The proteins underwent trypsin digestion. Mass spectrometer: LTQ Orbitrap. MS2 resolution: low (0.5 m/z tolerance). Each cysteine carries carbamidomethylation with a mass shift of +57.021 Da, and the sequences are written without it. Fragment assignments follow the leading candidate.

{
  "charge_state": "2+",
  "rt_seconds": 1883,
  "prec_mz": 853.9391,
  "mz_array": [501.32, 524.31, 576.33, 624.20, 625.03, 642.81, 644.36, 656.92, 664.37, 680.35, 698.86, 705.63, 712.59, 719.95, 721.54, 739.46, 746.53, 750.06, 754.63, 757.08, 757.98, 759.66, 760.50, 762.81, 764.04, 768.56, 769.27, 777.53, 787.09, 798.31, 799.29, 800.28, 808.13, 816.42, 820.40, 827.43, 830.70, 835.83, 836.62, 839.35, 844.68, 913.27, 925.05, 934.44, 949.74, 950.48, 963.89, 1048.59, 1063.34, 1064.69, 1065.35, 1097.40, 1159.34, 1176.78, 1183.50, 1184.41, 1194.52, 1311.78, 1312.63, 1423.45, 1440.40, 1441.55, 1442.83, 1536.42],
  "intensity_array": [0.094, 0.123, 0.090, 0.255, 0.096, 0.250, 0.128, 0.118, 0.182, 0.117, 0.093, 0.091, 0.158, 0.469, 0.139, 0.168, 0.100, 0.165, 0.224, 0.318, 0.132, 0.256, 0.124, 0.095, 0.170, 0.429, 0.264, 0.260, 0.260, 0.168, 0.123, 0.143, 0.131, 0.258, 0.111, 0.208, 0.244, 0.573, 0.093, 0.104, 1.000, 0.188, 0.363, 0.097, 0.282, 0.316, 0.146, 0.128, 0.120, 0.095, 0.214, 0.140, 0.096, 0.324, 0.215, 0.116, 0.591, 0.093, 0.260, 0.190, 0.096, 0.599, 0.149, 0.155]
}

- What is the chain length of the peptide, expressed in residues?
  Its length is 13 residues.

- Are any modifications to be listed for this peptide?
  Yes. What should be reported: a heavy SILAC label on K4, a heavy SILAC label on K7 and a heavy SILAC label on K13.

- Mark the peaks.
  - 524.31: y4
- 816.42: y6
- 950.48: y7
- 1065.35: y8
- 1194.52: y9
- 757.08: b6
- 1183.50: b9
- 1312.63: b10
- 1441.55: b11
- 798.31: y6-H2O
- 719.95: y11-H2O^2+
- 624.20: b5-H2O
- 844.68: precursor-H2O^2+
- 625.03: b5-H2O iso1
- 757.98: b6 iso1
- 1184.41: b9 iso1

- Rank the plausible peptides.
  YSQK[Label:13C(6)]EDK[Label:13C(6)]YEEEIK[Label:13C(6)] [confident]

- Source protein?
  Tropomyosin alpha-3 chain (Tpm3, P21107), residues 215 to 227 (other genes whose proteins hold it: 2).

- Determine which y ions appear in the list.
  y4, y6, y7, y8 and y9.

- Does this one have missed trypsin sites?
  None were missed.